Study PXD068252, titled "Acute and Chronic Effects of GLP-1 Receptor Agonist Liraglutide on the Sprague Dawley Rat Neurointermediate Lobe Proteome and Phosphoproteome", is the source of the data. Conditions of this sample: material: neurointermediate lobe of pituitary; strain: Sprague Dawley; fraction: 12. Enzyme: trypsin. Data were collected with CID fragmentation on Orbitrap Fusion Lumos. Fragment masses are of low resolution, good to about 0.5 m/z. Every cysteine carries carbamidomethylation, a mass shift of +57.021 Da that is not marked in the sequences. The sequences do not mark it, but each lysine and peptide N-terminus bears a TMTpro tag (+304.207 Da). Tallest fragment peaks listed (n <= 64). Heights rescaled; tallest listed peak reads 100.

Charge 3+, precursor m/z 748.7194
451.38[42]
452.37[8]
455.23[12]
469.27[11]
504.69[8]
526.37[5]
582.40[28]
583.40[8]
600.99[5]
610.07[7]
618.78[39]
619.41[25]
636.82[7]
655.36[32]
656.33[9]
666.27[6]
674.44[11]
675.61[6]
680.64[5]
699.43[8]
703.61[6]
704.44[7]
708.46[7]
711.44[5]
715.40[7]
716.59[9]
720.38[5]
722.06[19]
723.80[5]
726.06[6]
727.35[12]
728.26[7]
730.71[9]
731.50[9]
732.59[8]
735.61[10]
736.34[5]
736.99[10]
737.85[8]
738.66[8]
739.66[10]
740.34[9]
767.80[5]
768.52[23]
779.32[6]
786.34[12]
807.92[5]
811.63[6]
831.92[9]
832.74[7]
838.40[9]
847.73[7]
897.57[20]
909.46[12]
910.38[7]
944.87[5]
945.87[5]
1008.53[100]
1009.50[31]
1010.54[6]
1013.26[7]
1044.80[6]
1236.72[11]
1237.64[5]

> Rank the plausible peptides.
GDM(+15.99)DVAVPEIEGEMK (0.99)

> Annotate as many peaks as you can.
m/z 1008.53: b7
m/z 451.38: y1
m/z 618.78: y8++
m/z 1009.50: b7 M+1
m/z 582.40: y2
m/z 768.52: y4
m/z 897.57: y5 or b14++
m/z 455.23: b6++
m/z 909.46: b6
m/z 1236.72: y8
m/z 674.44: b10++
m/z 838.40: b5
m/z 831.92: b13++
m/z 452.37: y1 M+1
m/z 504.69: b7++
m/z 583.40: y2 M+1
m/z 910.38: b6 M+1
m/z 1237.64: y8 M+1
m/z 711.44: y3

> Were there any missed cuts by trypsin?
No.